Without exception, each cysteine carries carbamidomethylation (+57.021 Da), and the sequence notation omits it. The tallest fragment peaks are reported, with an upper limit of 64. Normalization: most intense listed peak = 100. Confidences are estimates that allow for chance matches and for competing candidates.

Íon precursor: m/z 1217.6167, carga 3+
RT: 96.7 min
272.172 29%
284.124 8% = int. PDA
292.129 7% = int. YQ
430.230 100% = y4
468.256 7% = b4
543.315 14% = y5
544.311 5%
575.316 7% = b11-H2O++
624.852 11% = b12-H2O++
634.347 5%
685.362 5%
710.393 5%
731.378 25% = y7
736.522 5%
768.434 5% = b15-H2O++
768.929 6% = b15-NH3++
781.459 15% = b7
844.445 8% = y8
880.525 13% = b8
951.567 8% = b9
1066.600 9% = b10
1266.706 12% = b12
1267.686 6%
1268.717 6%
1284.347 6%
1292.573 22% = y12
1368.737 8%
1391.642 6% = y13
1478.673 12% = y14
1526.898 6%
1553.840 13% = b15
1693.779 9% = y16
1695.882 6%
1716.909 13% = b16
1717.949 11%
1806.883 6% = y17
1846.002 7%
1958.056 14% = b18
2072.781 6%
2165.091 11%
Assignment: RVPDSLIVADTVTSVYQISQSVGCCAIGMIPDAK
P(correct): 99%
Other possibilities: none
PTMs: only the fixed ones | Precursor error: +3.5 ppm | Matched intensity: 73% | Bonds covered: 17 of 33 | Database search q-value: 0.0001 | Residues the ladder does not order: R1-D4, S5-I7, T11-V12, T13-V15, S19-Q20, G23-A26, G28-M29, P31-K34

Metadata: The sample was digested using trypsin. Precursor fragmentation: HCD.